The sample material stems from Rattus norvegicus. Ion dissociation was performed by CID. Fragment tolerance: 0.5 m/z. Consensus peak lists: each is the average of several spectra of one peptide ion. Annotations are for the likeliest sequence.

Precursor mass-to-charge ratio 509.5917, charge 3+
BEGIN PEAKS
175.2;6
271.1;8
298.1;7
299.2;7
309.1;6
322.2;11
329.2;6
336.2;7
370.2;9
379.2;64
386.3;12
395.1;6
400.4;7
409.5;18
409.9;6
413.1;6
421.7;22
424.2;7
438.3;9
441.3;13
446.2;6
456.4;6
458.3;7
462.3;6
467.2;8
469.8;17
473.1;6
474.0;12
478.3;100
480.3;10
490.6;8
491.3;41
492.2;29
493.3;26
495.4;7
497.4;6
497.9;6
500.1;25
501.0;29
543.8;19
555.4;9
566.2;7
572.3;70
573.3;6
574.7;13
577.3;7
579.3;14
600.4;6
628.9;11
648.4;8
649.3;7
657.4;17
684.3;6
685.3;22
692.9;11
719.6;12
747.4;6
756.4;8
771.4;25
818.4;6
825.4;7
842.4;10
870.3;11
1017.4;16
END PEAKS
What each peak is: 175.2: y1+ | 271.1: b3+ | 322.2: y2+ | 329.2: y5++ | 370.2: b4+ | 379.2: y3+ | 386.3: y6++ | 421.7: y7++ | 424.2: b5-NH3+ | 441.3: b5+ | 478.3: y8++ | 543.8: y9++ | 572.3: b6+ | 573.3: b6+ isotope | 574.7: b11++ | 579.3: y10++ | 628.9: y11++ | 657.4: y5+ | 685.3: b7+ | 692.9: y12++ | 756.4: b8+ | 771.4: y6+ | 825.4: y7-NH3+ | 842.4: y7+ | 1017.4: b10+
Match: AAQVAMIANFMGFR, confident, 99%
Modifications: none
Chemical formula: C68H107N19O17S2
Calculated mass: 1525.7534 Da
Backbone bonds with an ion: 12 of 13
Protein match: Angiotensinogen (Agt, P01015)
Residues the ladder does not order: none